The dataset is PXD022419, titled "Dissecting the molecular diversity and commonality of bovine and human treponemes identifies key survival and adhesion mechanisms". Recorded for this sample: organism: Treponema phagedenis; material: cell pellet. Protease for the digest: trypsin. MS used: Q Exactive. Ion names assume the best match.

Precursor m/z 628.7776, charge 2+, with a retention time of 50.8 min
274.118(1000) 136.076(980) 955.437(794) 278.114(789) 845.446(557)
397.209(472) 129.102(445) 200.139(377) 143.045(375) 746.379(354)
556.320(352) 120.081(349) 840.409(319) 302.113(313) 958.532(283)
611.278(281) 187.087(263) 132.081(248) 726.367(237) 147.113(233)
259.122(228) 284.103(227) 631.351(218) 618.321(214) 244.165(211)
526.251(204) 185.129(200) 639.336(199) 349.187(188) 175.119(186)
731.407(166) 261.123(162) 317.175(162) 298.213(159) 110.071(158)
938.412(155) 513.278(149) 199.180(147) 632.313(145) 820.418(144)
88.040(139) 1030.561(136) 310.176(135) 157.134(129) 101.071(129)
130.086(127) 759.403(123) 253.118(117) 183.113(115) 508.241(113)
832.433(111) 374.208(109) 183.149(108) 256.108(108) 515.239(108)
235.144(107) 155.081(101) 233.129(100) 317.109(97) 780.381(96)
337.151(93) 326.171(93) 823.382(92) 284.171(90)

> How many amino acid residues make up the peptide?
It contains 10 residues.

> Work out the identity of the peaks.
147.113 -> y1, 310.176 -> y2, 397.209 -> y3, 526.251 -> y4, 639.336 -> y5, 726.367 -> y6, 840.409 -> y7, 955.437 -> y8, 302.113 -> b2, 129.102 -> y1-H2O, 130.086 -> y1-NH3, 508.241 -> y4-H2O, 823.382 -> y7-NH3, 938.412 -> y8-NH3, 284.103 -> b2-H2O, 88.040 -> a1, 274.118 -> a2, 317.109 -> int. DNS, 136.076 -> imm. Y

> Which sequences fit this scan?
DWDNSLESYK
Confidence: 0.99

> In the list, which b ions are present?
b2.

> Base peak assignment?
m/z 274.118 is identified as a2, representing the first 2 residues (DW), charge 1+, minus CO.

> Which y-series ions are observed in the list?
y1, y2, y3, y4, y5, y6, y7 and y8.